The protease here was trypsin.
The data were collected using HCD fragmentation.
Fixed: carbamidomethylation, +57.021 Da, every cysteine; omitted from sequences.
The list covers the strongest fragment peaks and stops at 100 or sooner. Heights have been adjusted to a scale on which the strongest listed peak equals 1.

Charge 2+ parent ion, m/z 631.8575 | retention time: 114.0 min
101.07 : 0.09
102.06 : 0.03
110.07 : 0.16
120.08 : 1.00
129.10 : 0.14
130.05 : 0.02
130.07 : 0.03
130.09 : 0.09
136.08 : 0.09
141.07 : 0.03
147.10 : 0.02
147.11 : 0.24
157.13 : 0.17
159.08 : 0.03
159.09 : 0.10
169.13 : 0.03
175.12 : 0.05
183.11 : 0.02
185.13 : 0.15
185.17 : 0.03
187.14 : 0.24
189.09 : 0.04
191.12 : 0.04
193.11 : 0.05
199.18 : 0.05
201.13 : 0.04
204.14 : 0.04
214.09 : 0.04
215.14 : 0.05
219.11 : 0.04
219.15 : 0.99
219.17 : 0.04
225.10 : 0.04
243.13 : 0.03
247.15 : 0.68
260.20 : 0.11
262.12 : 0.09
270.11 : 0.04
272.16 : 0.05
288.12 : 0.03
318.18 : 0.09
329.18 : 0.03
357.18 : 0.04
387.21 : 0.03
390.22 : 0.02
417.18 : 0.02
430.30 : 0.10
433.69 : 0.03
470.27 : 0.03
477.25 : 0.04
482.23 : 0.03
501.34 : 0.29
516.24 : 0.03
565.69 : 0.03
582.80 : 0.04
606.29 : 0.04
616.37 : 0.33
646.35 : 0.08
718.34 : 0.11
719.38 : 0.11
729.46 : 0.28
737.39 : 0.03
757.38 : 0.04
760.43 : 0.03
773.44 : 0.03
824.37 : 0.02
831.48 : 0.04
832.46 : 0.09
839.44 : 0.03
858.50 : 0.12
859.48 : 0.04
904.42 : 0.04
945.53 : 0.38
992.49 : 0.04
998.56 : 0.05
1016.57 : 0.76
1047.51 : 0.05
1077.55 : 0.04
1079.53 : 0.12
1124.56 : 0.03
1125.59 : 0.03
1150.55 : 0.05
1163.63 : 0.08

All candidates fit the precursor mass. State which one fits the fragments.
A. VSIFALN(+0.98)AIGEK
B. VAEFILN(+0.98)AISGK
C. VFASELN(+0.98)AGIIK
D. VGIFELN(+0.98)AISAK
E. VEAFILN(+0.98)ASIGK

Answer: C (VFASELN(+0.98)AGIIK). Counting the matched b and y ions gives 2 for A, 3 for B, 12 for C, 2 for D and 3 for E.

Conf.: firm
Assigned peaks: y1 at 147.11, y2 at 260.20, y4 at 430.30, y5 at 501.34, y6 at 616.37, y7 at 729.46, y8 at 858.50, y9 at 945.53, y10 at 1016.57, y11 at 1163.63, b2 at 247.15, b3 at 318.18, y1-H2O at 129.10, y1-NH3 at 130.09, y10-H2O at 998.56, a2 at 219.15, int(AS-H2O) at 141.07, int(AS) at 159.08, int(FA-CO) at 191.12, int(EL-CO) at 215.14, int(FA) at 219.11, int(EL) at 243.13, int(LN(+0.98)AG) at 357.18, E immonium at 102.06, F immonium at 120.08